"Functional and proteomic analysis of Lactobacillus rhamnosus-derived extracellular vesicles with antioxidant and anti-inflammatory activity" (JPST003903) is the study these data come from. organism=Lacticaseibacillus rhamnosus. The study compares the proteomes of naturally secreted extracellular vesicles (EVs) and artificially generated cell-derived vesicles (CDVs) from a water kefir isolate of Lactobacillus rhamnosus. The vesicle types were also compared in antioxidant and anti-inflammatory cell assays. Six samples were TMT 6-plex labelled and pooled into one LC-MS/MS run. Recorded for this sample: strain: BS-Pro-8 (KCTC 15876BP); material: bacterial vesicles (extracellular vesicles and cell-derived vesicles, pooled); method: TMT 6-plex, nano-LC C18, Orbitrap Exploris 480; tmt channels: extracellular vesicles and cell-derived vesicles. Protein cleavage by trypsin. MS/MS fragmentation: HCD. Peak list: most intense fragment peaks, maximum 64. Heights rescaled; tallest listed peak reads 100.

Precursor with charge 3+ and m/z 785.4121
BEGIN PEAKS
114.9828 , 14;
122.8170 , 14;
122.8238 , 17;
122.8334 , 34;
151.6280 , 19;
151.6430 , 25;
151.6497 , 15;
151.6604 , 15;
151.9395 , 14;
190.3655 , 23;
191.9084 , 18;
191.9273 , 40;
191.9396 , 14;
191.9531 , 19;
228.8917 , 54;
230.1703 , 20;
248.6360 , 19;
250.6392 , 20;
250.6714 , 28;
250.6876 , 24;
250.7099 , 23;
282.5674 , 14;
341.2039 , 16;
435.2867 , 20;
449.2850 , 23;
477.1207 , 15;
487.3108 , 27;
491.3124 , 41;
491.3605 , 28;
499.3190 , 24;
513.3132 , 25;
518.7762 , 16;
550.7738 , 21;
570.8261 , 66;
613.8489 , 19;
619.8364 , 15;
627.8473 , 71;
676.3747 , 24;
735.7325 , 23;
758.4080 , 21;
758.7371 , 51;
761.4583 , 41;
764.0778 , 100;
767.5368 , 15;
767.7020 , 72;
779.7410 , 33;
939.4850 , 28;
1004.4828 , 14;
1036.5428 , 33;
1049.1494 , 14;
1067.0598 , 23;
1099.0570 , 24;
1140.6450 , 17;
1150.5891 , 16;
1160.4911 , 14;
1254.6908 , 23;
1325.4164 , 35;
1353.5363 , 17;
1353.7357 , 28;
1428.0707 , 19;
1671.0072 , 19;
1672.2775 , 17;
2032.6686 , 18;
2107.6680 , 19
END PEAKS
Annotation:
mz,ion
550.7738,y9^2+
449.2850,b3^2+
513.3132,b4^2+
1140.6450,b5
570.8261,b5^2+
1254.6908,b6
627.8473,b6^2+
676.3747,b7^2+
939.4850,y8-64
1036.5428,y9-64
518.7762,y9-64^2+
1150.5891,y10-64
764.0778,precursor-64^3+
779.7410,precursor-17^3+
230.1703,cleaved tag
Leading candidate: [+229.1629]-K[+229.1629]YFQDNPPVNEEM[+15.9949]LR
Est. probability: 0.90
Formula: C99[13C]8H166N24[15N]2O31S
Monoisotopic mass: 2353.2142 Da
Precursor mass error: +0.1 ppm
Explained intensity: 31%